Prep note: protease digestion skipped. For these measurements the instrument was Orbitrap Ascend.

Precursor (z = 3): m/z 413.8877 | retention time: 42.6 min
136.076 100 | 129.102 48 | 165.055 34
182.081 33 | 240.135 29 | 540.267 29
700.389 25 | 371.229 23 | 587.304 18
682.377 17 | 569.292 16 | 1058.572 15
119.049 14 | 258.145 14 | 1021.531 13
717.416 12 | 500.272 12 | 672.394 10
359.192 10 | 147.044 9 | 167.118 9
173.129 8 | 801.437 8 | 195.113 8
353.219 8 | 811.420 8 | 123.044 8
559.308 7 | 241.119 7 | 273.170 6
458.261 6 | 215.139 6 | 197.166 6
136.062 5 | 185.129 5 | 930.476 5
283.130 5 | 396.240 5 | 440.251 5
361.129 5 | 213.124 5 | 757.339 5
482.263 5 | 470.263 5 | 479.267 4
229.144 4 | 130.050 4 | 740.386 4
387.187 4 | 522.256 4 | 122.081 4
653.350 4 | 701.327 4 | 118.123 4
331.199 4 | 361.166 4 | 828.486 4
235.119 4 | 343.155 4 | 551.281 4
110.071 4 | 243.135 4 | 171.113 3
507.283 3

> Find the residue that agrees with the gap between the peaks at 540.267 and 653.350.
For a gap of 113.083, the match is leucine or isoleucine (L/I), with residue mass 113.084.

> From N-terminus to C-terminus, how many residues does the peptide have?
Residues: 10.

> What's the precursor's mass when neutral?
1238.641 Da, obtained as 3 × (m/z − 1.00728).

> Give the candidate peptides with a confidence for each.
{"KELESIKETY": "99%"}

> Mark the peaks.
immonium Y = 136.076; y1 = 182.081; EL-CO internal = 215.139; b2-H2O = 240.135; b2-NH3 = 241.119; EL internal = 243.135; b2 = 258.145; y2 = 283.130; b3-H2O = 353.219; KET internal = 359.192; b3 = 371.229; ESIK internal = 458.261; b8-H2O 2+ = 470.263; b8 2+ = 479.267; b4-H2O = 482.263; b4 = 500.272; y4-H2O = 522.256; y4 = 540.267; a5 = 559.308; b5-H2O = 569.292; b5 = 587.304; y5 = 653.350; a6 = 672.394; b6-H2O = 682.377; b6 = 700.389; y6 = 740.386; b7 = 828.486; b9 = 1058.572

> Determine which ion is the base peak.
Identity of m/z 136.076: immonium Y - the immonium ion of tyrosine.

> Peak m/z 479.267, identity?
The ion observed at m/z 479.267 is b8 2+. It represents the first 8 residues (KELESIKE), charge 2+.

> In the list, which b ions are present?
b2, b3, b4, b5, b6, b7, b8 and b9.